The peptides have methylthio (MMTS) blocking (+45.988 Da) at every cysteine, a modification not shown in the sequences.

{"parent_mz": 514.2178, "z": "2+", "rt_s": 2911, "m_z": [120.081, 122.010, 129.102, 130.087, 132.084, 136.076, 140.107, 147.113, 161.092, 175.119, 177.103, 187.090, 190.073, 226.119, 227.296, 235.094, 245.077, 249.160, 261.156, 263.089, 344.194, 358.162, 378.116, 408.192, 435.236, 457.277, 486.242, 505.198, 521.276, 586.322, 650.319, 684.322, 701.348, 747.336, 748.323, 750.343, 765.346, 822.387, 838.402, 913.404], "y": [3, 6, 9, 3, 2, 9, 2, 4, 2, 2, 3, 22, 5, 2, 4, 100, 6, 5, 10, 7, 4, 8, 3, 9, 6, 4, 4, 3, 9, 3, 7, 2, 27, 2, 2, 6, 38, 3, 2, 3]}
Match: CIDELM[Oxidation]NK
Reliability: 99%
Also possible: -
Formula: C40H70N10O15S3
Precursor error: +2.5 ppm
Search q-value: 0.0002
Measured neutral mass: 1026.421 Da
Identified fragments:
122.010  a1
129.102  y1-H2O
130.087  y1-NH3
147.113  y1
235.094  a2
245.077  b2-H2O
261.156  y2
263.089  b2
344.194  y3-CH4SO
358.162  IDE internal
378.116  b3
408.192  y3
457.277  y4-CH4SO
505.198  DELM[Oxidation] internal
521.276  y4
586.322  y5-CH4SO
650.319  y5
701.348  y6-CH4SO
747.336  y6-H2O
748.323  y6-NH3
765.346  y6

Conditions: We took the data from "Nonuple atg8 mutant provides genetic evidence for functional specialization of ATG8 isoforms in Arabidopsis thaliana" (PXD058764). The biological source of the sample is Arabidopsis thaliana. Experimental condition: strain: Col-0; material: seedlings, 7-day-old; extract: streptavidin pull-down of biotinylated proteins, on-bead trypsin digest. Protease: trypsin. Peptides were fragmented with HCD and the spectra were recorded on Orbitrap Exploris 480.